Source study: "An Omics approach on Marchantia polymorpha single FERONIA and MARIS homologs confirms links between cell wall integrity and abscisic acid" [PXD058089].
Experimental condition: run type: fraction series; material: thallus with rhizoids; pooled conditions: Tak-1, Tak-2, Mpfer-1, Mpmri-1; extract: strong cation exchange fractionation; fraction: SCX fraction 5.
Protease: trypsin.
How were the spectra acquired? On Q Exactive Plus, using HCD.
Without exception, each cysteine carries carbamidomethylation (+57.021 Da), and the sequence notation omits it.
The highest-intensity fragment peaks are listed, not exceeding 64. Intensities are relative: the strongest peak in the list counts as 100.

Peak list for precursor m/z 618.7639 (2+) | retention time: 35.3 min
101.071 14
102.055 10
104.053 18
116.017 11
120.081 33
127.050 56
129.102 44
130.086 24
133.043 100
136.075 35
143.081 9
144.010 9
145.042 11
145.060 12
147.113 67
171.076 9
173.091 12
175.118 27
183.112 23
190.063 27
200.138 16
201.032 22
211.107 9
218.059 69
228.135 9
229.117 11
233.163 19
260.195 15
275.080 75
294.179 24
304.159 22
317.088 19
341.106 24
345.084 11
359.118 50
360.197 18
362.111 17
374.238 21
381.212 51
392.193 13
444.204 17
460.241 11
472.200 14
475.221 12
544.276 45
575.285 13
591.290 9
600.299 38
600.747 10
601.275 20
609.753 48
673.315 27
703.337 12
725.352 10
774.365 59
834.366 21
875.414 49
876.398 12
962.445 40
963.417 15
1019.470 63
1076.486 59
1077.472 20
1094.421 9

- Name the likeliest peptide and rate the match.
  CGGSTTEYSFK
Estimated probability: 99%

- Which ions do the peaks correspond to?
  Imm-E 102.055
Imm-F 120.081
internal GS-H2O 127.050
y1-H2O 129.102
y1-NH3 130.086
a1 133.043
Imm-Y 136.075
internal GS 145.060
y1 147.113
a2 190.063
b2 218.059
b3 275.080
y2 294.179
b4 362.111
y3 381.212
y4 544.276
p-H2O^2+ 609.753
y5 673.315
y6 774.365
y7 875.414
y8 962.445
y9 1019.470
y10 1076.486

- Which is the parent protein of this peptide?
  Purple acid phosphatase (AXG93_107s1180, A0A176WK56), residues 167 to 177.

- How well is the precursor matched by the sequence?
  By calculation the m/z is 618.7637, which means an error of +0.3 ppm.